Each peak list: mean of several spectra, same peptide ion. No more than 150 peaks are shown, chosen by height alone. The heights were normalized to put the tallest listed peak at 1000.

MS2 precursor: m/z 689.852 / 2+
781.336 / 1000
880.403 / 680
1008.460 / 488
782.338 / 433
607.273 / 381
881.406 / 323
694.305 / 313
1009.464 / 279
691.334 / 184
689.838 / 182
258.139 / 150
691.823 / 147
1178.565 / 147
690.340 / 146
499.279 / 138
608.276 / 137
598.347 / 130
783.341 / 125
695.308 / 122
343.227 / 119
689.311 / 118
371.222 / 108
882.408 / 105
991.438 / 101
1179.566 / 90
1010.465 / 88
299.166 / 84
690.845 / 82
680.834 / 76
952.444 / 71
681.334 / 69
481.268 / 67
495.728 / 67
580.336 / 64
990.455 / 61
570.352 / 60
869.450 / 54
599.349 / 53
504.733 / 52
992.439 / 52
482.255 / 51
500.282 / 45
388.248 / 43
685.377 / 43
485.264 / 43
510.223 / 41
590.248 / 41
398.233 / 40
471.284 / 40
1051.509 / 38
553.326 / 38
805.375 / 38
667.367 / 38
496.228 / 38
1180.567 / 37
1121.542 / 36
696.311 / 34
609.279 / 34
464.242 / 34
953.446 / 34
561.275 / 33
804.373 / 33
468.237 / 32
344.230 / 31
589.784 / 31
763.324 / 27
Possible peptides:
1. SLGLQVSSPGYDR	99%
Chemical formula: C59H95N17O21; Share of listed intensity explained: 89%; Bond coverage: 8 of 12
Peak annotations:
y(4)	510.223
y(5)	607.273
y(6)	694.305
y(7)	781.336
y(8)	880.403
y(9)	1008.460
y(9)^2+	504.733
y(10)	1121.542
y(10)^2+	561.275
y(11)	1178.565
y(11)^2+	589.784
b(3)	258.139
b(4)	371.222
b(5)	499.279
b(6)	598.347
b(7)	685.377
y(5)-NH3	590.248
y(7)-H2O	763.324
y(9)-H2O	990.455
y(9)-NH3	991.438
y(9)-H2O^2+	495.728
b(5)-H2O	481.268
b(5)-NH3	482.255
b(6)-H2O	580.336
b(7)-H2O	667.367
a(4)	343.227
a(5)	471.284
a(6)	570.352
prec-H2O^2+	680.834
prec^2+	689.838
int. GLQ	299.166
int. GLQV	398.233
a(4) iso1	344.230
y(9)-H2O^2+ iso1	496.228
b(5) iso1	500.282
b(6) iso1	599.349
y(5) iso1	608.276
y(5) iso2	609.279
prec-H2O^2+ iso1	681.334
prec^2+ iso1	690.340
prec^2+ iso2	690.845
y(6) iso1	695.308
y(6) iso2	696.311
y(7) iso1	782.338
y(7) iso2	783.341
y(8) iso1	881.406
y(8) iso2	882.408
y(9)-NH3 iso1	992.439
y(9) iso1	1009.464
y(9) iso2	1010.465
y(11) iso1	1179.566
y(11) iso2	1180.567

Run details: This sample is of Zea mays origin. Fragmentation = CID.